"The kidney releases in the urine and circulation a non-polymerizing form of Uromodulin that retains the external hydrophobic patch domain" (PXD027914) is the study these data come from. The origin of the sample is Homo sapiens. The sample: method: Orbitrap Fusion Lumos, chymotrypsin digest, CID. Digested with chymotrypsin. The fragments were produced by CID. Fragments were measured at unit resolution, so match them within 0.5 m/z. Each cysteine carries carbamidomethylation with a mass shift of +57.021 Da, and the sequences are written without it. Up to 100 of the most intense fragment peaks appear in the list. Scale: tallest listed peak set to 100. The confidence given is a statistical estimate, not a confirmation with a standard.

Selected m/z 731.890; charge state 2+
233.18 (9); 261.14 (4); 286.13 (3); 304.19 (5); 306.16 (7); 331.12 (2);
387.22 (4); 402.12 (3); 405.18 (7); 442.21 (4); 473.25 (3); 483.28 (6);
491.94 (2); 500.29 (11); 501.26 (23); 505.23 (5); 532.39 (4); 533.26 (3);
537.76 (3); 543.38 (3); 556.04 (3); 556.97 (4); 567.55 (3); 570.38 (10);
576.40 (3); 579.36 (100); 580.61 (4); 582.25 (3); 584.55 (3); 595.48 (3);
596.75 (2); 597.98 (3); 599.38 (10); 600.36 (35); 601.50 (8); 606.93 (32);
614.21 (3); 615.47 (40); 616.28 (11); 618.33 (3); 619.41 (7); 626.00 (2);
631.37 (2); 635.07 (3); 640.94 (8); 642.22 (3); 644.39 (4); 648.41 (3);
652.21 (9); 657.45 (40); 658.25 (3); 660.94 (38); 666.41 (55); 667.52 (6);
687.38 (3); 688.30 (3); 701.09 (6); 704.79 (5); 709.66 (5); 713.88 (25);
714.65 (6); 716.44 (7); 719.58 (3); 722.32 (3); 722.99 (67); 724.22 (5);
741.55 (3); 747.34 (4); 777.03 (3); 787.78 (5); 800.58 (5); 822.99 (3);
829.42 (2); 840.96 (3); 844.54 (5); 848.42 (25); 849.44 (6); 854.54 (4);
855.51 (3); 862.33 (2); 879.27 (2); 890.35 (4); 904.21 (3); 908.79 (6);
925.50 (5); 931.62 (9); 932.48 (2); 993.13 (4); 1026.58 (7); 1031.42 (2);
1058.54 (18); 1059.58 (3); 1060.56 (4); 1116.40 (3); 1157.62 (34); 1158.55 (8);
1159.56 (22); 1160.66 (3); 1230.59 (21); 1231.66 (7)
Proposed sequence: AAYPESKTPLTATL
Est. probability: 99%
PTMs: none
Molecular formula: C66H107N15O22
Explained intensity: 61%
Protein's organism: Homo sapiens
Termini: one end was not made by the enzyme
Ions assigned:
579.36: y11 2+
722.99: prec-H2O 2+
666.41: b13 2+
615.47: y6
660.94: y12 2+
1157.62: y11
848.42: b8
501.26: y5-NH3
1159.56: b11
1230.59: b12
1058.54: b10
500.29: y5-H2O
616.28: y6 isotope
570.38: y11-H2O 2+
233.18: y2
931.62: y9
1158.55: y11 isotope
405.18: y4
716.44: y7
1231.66: b12 isotope
306.16: b3
619.41: b6
849.44: b8 isotope
304.19: y3
844.54: y8
532.39: b5
387.22: y4-H2O
1060.56: y10
747.34: b7
1059.58: b10 isotope
1160.66: b11 isotope
286.13: y3-H2O
932.48: y9 isotope